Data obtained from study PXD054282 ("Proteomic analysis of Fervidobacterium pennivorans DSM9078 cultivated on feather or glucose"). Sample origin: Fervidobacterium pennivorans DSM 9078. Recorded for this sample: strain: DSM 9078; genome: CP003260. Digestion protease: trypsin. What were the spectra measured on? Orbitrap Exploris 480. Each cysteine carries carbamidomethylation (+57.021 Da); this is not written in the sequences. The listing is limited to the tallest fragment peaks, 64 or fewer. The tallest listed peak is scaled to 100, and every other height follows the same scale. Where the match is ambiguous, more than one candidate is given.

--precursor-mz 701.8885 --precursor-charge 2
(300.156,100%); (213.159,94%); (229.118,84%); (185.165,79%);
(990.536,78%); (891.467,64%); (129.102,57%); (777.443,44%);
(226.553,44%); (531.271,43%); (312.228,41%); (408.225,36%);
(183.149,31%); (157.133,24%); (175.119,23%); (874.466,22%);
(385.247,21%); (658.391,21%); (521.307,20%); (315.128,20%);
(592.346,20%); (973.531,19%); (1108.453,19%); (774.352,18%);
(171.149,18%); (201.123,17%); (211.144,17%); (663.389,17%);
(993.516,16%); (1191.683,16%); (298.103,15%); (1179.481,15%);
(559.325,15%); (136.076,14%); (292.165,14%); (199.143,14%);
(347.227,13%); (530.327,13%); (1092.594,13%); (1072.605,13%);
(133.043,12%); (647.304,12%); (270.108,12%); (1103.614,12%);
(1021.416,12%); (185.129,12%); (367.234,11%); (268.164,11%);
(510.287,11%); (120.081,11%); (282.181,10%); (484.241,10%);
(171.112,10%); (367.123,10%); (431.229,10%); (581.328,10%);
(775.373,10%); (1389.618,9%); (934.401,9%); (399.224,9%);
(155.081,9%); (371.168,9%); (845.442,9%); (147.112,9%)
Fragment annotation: 147.112 y1 | 408.225 y4 | 521.307 y5 | 592.346 y6 | 663.389 y7 | 891.467 y9 | 990.536 y10 | 1103.614 y11 | 229.118 b2 | 300.156 b3 | 129.102 y1-18 | 201.123 a2 | 371.168 int. NNAA | 399.224 int. DAIV | 120.081 immonium F
Candidates:
1. LDAIVNNAAIGGFK (confidence 99%)
Mods: none
Chemical formula: C63H103N17O19
Explained intensity: 36%
Cleavages seen: 9 of 13
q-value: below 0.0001
Residues the ladder does not order: L1-D2, G11-F13